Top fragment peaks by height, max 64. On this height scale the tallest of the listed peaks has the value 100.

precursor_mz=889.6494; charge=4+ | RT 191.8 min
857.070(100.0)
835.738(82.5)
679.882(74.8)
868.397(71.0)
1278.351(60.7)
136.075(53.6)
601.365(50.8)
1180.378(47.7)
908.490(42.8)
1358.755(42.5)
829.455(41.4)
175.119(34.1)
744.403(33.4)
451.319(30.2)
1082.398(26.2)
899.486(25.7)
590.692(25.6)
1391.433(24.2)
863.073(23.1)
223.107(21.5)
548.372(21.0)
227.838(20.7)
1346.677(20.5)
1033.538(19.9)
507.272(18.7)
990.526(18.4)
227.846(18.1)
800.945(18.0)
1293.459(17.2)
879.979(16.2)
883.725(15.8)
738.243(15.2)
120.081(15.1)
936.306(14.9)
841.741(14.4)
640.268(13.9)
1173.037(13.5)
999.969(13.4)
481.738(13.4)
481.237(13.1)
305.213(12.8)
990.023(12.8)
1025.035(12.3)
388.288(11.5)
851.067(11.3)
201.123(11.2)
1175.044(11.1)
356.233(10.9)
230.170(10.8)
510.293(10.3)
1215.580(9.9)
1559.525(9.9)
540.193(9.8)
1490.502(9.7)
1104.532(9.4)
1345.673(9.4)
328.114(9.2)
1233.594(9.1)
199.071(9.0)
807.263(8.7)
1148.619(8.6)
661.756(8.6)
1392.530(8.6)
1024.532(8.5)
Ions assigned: 451.319 -> y1 +K[TMTpro] | 548.372 -> y2 +P | 510.293 -> y6^2+ | 1148.619 -> y7 +E | 1358.755 -> y9 +PL | 679.882 -> y9^2+ | 744.403 -> y10^2+ +E | 800.945 -> y11^2+ +L | 829.455 -> y12^2+ +G | 879.979 -> y13^2+ +T | 908.490 -> y14^2+ +G | 990.023 -> y15^2+ +Y | 1033.538 -> y16^2+ +S | 738.243 -> b6 | 1278.351 -> b10 | 1391.433 -> b11 +L | 1490.502 -> b12 +V | 899.486 -> y14-18^2+ | 1024.532 -> y16-18^2+ | 640.268 -> b6-98 | 807.263 -> b7-98 | 936.306 -> b8-98 | 1180.378 -> b10-98 | 590.692 -> b10-98^2+ | 1293.459 -> b11-98 | 1392.530 -> b12-98 | 1559.525 -> b13-18 | 136.075 -> imm(Y) | 305.213 -> intact tag | 990.526 -> y15^2+ isotope | 1025.035 -> y16-18^2+ isotope
Proposed sequence: [Acetyl]-AARDS[Phospho]DS[Phospho]EEDLVSYGTGLEPLEEGERPK[TMTpro] (0.99)
Modified residues: acetylation on the N-terminus, phosphorylation on S5, phosphorylation on S7 and a TMTpro tag on K28
Explained intensity: 51%
Backbone bonds with an ion: 15 of 27
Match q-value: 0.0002

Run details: Sample species: Homo sapiens. Sample conditions: method: TMTpro 18-plex, Orbitrap HCD MS2. The proteins were cleaved with trypsin. Fragmentation mode: HCD.